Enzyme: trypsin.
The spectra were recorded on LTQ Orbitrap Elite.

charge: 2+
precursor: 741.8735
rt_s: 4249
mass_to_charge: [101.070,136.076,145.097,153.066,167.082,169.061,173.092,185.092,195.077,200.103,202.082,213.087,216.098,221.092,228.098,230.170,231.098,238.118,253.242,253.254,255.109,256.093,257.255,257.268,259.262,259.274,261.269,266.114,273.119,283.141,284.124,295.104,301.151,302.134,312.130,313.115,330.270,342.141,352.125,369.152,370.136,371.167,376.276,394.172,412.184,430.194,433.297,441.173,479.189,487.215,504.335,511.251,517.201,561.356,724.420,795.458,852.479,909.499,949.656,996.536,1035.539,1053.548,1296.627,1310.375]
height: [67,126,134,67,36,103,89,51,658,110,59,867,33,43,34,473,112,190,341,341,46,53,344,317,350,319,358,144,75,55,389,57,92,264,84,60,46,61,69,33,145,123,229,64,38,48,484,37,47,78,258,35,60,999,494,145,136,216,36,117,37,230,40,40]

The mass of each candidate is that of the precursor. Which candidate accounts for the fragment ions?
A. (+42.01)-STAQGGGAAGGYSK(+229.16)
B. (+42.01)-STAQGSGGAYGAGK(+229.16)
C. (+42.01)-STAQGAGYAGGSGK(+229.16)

B, i.e. (+42.01)-STAQGSGGAYGAGK(+229.16). b and y ions matched to peaks: 7 for A, 14 for B and 8 for C.

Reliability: 99%
Peak identities: imm(Q) at 101.070, imm(Y) at 136.076, int TA-CO at 145.097, int TA at 173.092, int AQ at 200.103, int GSG at 202.082, b2-H2O at 213.087, int YG at 221.092, cleaved tag at 230.170, b2 at 231.098, int QGS-H2O at 255.109, int QGS at 273.119, int TAQ-H2O at 283.141, b3-H2O at 284.124, int TAQ at 301.151, b3 at 302.134, y1 at 376.276, b4-H2O at 412.184, b4 at 430.194, y2 at 433.297, b5 at 487.215, y3 at 504.335, y4 at 561.356, y5 at 724.420, y6 at 795.458, y7 at 852.479, y8 at 909.499, y9 at 996.536, y10-H2O at 1035.539, y10 at 1053.548